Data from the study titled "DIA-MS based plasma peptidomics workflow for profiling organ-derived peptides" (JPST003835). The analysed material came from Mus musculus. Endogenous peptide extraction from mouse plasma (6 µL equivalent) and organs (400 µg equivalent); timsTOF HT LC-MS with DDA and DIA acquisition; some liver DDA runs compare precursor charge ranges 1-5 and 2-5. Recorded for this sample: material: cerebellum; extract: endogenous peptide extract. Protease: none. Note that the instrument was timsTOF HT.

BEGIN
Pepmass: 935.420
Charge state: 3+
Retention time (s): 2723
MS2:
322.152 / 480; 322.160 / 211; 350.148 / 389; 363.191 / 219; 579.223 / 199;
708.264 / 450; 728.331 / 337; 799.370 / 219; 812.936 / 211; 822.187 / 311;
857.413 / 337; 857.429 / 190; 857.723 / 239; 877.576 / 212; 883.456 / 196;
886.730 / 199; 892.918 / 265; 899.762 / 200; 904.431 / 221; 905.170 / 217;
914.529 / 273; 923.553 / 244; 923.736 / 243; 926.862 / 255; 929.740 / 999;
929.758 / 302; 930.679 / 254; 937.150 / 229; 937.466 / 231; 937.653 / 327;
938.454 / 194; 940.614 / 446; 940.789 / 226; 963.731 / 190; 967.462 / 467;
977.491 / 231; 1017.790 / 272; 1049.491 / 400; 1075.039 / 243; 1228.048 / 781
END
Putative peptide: WYDNEYGYSNRVVDLMAYMASKE
Reliability: 0.90
Calculated mass: 2803.2258 Da; Explained intensity: 40%; Backbone bonds with an ion: 8 of 22; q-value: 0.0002; Residues whose order the peaks leave open: W1-Y2, D3-N4, G7-Y8, S9-M16, Y18-A20, S21-E23
Assigned peaks:
m/z 363.191: y3+ +SKE
m/z 728.331: y6+ +YMA
m/z 799.370: y7+ +A
m/z 857.413: y15++
m/z 967.462: y17++ +GY
m/z 1228.048: y21++
m/z 350.148: b2+ +WY
m/z 579.223: b4+ +DN
m/z 708.264: b5+ +E
m/z 322.152: a2+
m/z 929.740: precursor-NH3+++